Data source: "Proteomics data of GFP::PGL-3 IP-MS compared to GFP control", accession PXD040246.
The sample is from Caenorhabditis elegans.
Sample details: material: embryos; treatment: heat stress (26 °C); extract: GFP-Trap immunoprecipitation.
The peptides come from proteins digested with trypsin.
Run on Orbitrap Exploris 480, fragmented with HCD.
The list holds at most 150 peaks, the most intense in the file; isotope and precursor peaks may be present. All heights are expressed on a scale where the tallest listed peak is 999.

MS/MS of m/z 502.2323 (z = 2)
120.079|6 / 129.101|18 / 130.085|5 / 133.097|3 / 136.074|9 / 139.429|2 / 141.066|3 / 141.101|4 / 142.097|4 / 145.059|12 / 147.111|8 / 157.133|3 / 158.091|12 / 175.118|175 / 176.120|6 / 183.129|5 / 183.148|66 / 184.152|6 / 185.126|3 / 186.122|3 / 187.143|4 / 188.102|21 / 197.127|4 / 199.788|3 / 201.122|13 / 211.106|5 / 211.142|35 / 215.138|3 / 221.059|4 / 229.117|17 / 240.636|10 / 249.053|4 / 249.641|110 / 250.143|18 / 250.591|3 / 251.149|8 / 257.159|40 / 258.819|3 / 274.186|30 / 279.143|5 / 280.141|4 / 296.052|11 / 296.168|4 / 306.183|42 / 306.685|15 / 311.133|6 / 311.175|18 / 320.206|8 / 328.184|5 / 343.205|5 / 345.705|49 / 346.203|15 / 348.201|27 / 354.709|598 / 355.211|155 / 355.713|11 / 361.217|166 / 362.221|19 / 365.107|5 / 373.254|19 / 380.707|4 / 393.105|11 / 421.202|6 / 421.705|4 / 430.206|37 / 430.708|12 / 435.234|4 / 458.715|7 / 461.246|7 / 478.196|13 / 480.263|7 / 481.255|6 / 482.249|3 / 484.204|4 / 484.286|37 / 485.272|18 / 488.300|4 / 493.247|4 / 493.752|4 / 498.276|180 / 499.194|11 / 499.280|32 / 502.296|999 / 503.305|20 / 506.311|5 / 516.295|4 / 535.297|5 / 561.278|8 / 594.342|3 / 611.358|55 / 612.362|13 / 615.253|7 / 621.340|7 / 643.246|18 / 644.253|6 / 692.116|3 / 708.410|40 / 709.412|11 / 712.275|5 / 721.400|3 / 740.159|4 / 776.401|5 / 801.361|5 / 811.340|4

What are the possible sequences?
SGC(triox)PLHSVR
Chance of being right: 90%
Next best: -

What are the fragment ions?
y(1) 175.12
y(2) 274.19
y(3) 361.22
y(4) 498.28
y(4)(2+) 249.64
y(5) 611.36
y(5)(2+) 306.18
y(6) 708.41
y(6)(2+) 354.71
y(7)(2+) 430.21
y(8)(2+) 458.72
b(2) 145.06
b(3) 296.05
b(4) 393.11
b(6) 643.25
y(1)-17 158.09
y(2)-17 257.16
y(3)-18 343.21
y(4)-18 480.26
y(4)-18(2+) 240.64
y(6)-18(2+) 345.71
y(7)-18(2+) 421.20
b(8)-18 811.34
a(6) 615.25
int PL-28 183.15
int PL 211.14
int C(triox)P-28 221.06
int C(triox)P 249.05
int LH 251.15
int PLH 348.20
int PLHS 435.23
int C(triox)PLH 499.19
y(1) iso1 176.12
int PL-28 iso1 184.15
y(4)(2+) iso1 250.14
y(5)(2+) iso1 306.69
y(6)-18(2+) iso1 346.20
y(6)(2+) iso1 355.21
y(6)(2+) iso2 355.71
y(3) iso1 362.22
y(7)-18(2+) iso1 421.71
y(7)(2+) iso1 430.71
y(4) iso1 499.28
y(5) iso1 612.36
b(6) iso1 644.25
y(6) iso1 709.41

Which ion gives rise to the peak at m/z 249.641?
The annotation at m/z 249.641 is y(4)(2+), which stands for the last 4 residues (HSVR), charge 2+.

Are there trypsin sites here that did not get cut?
No missed sites.

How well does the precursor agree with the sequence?
Theory gives m/z 502.2349; the error is then -5.2 ppm.

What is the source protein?
Laminin-like protein epi-1 (epi-1, Q21313), residues 3064 to 3072 (not unique: other genes encoding it, 1).